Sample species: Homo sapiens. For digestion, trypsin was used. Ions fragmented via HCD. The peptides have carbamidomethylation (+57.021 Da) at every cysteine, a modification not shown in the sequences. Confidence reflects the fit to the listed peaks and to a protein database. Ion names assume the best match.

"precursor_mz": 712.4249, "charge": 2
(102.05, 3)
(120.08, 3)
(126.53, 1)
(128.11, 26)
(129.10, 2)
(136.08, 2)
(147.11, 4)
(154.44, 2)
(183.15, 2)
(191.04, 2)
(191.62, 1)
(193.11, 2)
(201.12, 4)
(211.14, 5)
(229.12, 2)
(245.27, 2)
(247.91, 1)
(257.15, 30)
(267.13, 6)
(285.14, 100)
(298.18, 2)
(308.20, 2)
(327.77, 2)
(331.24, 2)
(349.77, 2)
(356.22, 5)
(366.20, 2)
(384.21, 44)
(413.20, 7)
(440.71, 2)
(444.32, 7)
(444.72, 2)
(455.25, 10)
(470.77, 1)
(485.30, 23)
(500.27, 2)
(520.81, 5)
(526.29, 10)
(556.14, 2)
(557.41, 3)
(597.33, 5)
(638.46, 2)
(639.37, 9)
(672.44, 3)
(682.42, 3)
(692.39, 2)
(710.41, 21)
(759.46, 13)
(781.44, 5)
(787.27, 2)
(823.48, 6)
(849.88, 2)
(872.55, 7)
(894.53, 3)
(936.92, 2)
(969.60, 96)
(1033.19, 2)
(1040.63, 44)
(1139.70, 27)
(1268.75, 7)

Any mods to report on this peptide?
Yes. To be listed: acetylation on the N-terminus.

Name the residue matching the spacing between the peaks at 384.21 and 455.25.
Peak-to-peak difference 71.04; matches alanine (A), residue mass 71.04.

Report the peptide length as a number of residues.
It contains 13 residues.

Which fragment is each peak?
147.11 = y1; 331.24 = y3; 444.32 = y4; 759.46 = y7; 872.55 = y8; 969.60 = y9; 485.30 = y9(2+); 1040.63 = y10; 1139.70 = y11; 1268.75 = y12; 285.14 = b2; 384.21 = b3; 455.25 = b4; 129.10 = y1-18; 267.13 = b2-18; 366.20 = b3-18; 128.11 = a1; 257.15 = a2; 356.22 = a3; 183.15 = PI-28 internal; 201.12 = IS internal; 211.14 = PI internal; 229.12 = EV internal; 298.18 = PIS internal; 413.20 = PISD internal; 526.29 = PISDI internal; 639.37 = PISDII internal; 102.05 = imm(E)

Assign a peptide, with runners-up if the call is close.
- [Acetyl]-LEVAPISDIIAIK [very high, 99%]

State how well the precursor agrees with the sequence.
The m/z calculates to 712.4240, so the error is +1.3 ppm.